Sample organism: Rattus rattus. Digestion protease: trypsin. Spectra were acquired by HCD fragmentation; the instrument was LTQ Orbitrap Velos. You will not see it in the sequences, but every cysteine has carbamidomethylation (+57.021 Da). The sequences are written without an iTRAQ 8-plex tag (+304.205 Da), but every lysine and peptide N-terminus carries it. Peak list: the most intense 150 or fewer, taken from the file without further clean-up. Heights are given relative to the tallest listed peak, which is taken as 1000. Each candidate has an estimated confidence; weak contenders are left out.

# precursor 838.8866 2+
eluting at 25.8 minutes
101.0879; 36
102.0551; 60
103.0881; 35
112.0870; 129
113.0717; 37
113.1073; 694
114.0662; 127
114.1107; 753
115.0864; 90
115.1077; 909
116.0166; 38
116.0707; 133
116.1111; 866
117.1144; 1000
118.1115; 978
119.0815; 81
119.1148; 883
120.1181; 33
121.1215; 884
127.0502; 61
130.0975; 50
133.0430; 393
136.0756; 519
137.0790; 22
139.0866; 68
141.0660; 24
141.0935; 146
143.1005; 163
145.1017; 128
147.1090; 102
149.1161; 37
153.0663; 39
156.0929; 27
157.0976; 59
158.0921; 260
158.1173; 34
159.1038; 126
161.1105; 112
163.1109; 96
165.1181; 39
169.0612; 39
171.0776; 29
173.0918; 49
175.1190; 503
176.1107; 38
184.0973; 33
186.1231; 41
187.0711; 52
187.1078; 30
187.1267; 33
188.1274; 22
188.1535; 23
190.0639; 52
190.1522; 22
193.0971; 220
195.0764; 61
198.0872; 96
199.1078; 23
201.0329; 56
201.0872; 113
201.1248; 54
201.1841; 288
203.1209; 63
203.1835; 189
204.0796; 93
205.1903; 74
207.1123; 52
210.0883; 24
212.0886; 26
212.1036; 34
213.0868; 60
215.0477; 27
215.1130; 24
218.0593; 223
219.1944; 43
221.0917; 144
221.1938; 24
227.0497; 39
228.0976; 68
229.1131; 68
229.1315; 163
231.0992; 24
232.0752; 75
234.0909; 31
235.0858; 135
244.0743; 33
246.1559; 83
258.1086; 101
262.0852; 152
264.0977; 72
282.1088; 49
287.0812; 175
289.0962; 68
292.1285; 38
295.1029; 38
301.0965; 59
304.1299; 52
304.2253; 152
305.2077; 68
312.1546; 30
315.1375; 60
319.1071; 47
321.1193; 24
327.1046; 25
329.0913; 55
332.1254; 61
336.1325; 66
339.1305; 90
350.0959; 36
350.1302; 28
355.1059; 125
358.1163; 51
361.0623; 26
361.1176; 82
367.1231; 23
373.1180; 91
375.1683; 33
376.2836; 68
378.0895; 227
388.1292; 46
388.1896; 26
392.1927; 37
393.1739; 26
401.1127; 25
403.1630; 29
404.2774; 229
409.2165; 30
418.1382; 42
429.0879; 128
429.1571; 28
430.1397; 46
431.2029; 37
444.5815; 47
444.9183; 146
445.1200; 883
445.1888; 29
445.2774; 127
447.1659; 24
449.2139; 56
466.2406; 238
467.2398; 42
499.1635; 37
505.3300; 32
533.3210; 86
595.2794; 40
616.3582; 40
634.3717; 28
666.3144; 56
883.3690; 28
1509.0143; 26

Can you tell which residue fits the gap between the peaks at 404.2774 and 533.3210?
They sit 129.0436 apart, and that matches glutamate (E) (residue mass 129.0426).

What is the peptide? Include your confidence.
VETCGCAEGYAR (confidence 0.99)

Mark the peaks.
175.1190 is y1; 246.1559 is y2; 409.2165 is y3; 466.2406 is y4; 595.2794 is y5; 666.3144 is y6; 883.3690 is y8; 404.2774 is b1; 533.3210 is b2; 634.3717 is b3; 158.0921 is y1-NH3; 229.1315 is y2-NH3; 392.1927 is y3-NH3; 449.2139 is y4-NH3; 616.3582 is b3-H2O; 376.2836 is a1; 505.3300 is a2; 258.1086 is int. AEG; 289.0962 is int. GCA; 292.1285 is int. GYA; 301.0965 is int. TCG-H2O; 319.1071 is int. TCG; 332.1254 is int. EGY-H2O; 350.1302 is int. EGY; 361.1176 is int. CAE; 378.0895 is int. CGC; 418.1382 is int. GCAE; 102.0551 is E immonium; 112.0870 is R-NH3 immonium; 133.0430 is C(cam) immonium; 136.0756 is Y immonium; 305.2077 is cleaved tag; 113.1073 is reporter ion; 114.1107 is reporter ion; 115.1077 is reporter ion; 116.1111 is reporter ion; 117.1144 is reporter ion; 118.1115 is reporter ion; 119.1148 is reporter ion; 120.1181 is reporter ion; 121.1215 is reporter ion; 137.0790 is Y immonium M+1; 467.2398 is y4 M+1

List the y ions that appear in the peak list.
y1, y2, y3, y4, y5, y6 and y8.

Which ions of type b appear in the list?
b1, b2 and b3.

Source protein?
Vacuolar protein sorting-associated protein 26C (Vps26c, A0A8I6A9V7, Rattus norvegicus), residues 216 to 227 (shared; other genes: 1).

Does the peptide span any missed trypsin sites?
No, none.